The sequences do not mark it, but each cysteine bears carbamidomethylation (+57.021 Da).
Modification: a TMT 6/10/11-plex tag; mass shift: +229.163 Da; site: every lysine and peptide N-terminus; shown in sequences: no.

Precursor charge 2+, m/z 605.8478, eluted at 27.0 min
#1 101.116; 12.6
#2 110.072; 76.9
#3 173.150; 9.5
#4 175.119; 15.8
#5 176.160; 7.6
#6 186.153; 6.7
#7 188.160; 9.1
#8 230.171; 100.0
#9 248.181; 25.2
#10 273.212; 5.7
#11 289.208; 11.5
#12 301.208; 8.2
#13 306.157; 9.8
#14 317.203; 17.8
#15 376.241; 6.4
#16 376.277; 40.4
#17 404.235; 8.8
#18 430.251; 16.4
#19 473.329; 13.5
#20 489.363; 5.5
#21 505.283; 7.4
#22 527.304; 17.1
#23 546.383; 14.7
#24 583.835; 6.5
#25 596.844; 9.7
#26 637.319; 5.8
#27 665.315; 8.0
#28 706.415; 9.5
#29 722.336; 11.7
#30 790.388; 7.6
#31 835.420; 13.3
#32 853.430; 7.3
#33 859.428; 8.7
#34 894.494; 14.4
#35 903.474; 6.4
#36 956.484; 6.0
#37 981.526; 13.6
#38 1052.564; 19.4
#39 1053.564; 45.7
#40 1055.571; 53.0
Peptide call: SSTCGLK (0.99)
Molecular formula: C45[13C]8H93N11[15N]2O16S; Calculated monoisotopic mass: 1209.6793 Da; Mass error: +1.4 ppm; Explained intensity: 41%; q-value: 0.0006; Stretches of unproven order: none
Peaks accounted for:
| m/z | ion |
|---|---|
| 230.17 | whole tag |
| 289.21 | a_1 |
| 317.20 | b_1 |
| 376.24 | a_2 |
| 376.28 | y_1 |
| 404.24 | b_2 |
| 489.36 | y_2 |
| 505.28 | b_3 |
| 546.38 | y_3 |
| 596.84 | prec-H2O++ |
| 637.32 | a_4 |
| 665.32 | b_4 |
| 706.42 | y_4 |
| 722.34 | b_5 |
| 835.42 | b_6 |
| 894.49 | y_6 |

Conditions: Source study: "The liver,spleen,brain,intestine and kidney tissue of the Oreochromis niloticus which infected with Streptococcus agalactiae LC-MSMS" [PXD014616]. In terms of species, the sample is from Oreochromis niloticus niloticus. Sample details: fraction: 5. enzyme=trypsin. Setup: Q Exactive, HCD.